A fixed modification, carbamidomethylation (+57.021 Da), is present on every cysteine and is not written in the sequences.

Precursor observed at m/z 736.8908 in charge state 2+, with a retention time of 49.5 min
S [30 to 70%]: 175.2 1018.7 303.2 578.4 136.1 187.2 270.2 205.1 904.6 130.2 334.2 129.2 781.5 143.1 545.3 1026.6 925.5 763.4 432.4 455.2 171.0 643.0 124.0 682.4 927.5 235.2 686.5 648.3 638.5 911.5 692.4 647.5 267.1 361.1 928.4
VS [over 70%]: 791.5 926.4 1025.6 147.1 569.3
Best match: TSEHNIVFLEGVK [99%]
Modified residues: none
Calculated monoisotopic mass: 1471.7671 Da
Residues the ladder does not order: G11-V12
Annotation: 147.1 y1, 303.2 y3, 432.4 y4, 455.2 b4, 545.3 y5, 569.3 b5, 578.4 y10^2, 643.0 y11^2, 682.4 b6, 686.5 y12^2, 692.4 y6, 763.4 b7-H2O, 781.5 b7, 791.5 y7, 904.6 y8, 1018.7 y9

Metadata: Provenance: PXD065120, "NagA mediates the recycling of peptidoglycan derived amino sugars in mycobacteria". Sample: Mycolicibacterium smegmatis. Experimental condition: material: whole cells; medium: Middlebrook 7H9; time: mid-exponential phase (OD600 0.8); genotype: wild type. The protease used was trypsin. Spectra from Orbitrap Fusion. Low-resolution MS/MS; allow 0.5 m/z on fragment masses.